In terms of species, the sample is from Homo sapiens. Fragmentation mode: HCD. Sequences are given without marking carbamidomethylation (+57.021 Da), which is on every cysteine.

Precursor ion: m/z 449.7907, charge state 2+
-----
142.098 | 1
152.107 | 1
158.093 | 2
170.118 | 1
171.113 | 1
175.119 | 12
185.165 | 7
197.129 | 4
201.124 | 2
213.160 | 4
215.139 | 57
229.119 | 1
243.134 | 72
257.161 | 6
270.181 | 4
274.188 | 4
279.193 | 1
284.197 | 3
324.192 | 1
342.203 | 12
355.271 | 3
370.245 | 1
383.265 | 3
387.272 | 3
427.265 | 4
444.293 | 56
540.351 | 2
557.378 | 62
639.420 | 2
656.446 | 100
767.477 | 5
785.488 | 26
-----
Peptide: LEVLGLVR, high, 99%
Modifications: none | Monoisotopic mass: 897.5648 Da | Bond coverage: 7 of 7 | Precursor neutral mass: 897.567 Da | Stretches of unproven order: none
Explained peaks: 656.446 = y6+ | 243.134 = b2+ | 557.378 = y5+ | 215.139 = a2+ | 444.293 = y4+ | 785.488 = y7+ | 175.119 = y1+ | 342.203 = b3+ | 185.165 = int VL-CO | 257.161 = y2-NH3+ | 767.477 = y7-H2O+ | 270.181 = int VLG | 213.160 = int VL | 427.265 = y4-NH3+ | 274.188 = y2+ | 387.272 = y3+ | 383.265 = int VLGL | 284.197 = int LGL | 540.351 = y5-NH3+ | 639.420 = y6-NH3+ | 201.124 = int EV-CO | 158.093 = y1-NH3+ | 324.192 = b3-H2O+ | 370.245 = y3-NH3+ | 171.113 = int LG | 229.119 = int EV | 279.193 = y5++